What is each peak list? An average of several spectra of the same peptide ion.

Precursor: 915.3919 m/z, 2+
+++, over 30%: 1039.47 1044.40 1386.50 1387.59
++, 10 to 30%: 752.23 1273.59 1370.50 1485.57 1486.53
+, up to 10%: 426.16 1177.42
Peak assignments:
1044.40  y7
1386.50  y10 +NNN
1485.57  y11 +V
426.16  b4-H2O
1387.59  y10 13C
1486.53  y11 13C
Best candidate: DDNVNNNFYNFYYK
Conf.: 60%

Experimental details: The sample material stems from Plasmodium falciparum. Fragmentation was carried out by CID. Fragments were measured at unit resolution, so match them within 0.5 m/z.